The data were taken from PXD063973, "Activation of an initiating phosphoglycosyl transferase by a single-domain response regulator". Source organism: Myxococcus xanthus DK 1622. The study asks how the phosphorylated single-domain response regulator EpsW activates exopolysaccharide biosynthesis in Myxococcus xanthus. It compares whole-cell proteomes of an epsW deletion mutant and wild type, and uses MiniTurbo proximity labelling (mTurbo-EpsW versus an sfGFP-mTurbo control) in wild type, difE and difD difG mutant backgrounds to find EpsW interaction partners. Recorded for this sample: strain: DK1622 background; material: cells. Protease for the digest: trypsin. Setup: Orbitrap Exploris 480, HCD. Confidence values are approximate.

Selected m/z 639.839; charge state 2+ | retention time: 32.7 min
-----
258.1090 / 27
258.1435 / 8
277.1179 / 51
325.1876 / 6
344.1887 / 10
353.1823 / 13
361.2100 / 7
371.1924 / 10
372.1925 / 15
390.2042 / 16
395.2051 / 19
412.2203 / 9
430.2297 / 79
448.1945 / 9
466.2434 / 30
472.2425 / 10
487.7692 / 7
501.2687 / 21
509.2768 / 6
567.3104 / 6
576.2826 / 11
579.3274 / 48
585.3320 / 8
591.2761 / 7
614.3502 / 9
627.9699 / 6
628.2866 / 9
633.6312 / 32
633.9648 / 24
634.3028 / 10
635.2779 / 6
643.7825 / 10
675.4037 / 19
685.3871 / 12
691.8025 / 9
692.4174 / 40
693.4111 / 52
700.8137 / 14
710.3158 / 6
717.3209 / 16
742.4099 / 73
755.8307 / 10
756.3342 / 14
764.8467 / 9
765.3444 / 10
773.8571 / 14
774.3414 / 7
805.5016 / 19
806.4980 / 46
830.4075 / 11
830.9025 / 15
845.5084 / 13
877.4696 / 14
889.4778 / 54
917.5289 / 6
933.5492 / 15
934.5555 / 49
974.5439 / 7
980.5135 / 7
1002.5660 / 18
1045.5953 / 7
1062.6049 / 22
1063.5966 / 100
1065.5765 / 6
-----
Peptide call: EFLFGALAPGEK
Chance of being right: 99%
Elemental formula: C61H91N13O17 | Monoisotopic mass: 1277.6656 Da | Bonds covered: 7 of 11 | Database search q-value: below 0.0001 | Protein: Carboxyl-terminal protease family protein (MXAN_5808, Q1D078) | Location: 693-704 | Precursor neutral mass: 1277.663 Da
Labelled peaks: 430.2297 = y4, 501.2687 = y5, 614.3502 = y6, 685.3871 = y7, 742.4099 = y8, 889.4778 = y9, 1002.5660 = y10, 277.1179 = b2, 390.2042 = b3, 258.1435 = y2-18, 412.2203 = y4-18, 372.1925 = b3-18, 576.2826 = b5-18
Looks chimeric with: TIEQLILAGYR (2+), giving 395.2051 = y3, 466.2434 = y4, 472.2425 = b4, 579.3274 = y5, 933.5492 = y8